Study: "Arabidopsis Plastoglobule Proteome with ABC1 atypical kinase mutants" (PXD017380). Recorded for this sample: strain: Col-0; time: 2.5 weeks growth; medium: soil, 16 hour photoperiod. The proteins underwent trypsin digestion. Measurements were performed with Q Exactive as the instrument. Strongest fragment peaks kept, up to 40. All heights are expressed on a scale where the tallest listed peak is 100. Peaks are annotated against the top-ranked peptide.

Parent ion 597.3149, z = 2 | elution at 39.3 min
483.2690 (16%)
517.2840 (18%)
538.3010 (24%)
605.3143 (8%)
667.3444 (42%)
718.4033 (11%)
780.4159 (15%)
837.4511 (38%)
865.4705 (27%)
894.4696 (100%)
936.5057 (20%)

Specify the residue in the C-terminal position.
It is arginine (R).

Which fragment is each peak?
538.3010	y4
667.3444	y5 +E
837.4511	y7 +GL
894.4696	y8 +G

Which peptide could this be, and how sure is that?
EGLGGLESYLR
Match probability: 0.99
Apparently also in the isolation window: SAPAFIELDTK [z=2] - y5 605.3143, y6 718.4033, y7 865.4705, y8 936.5057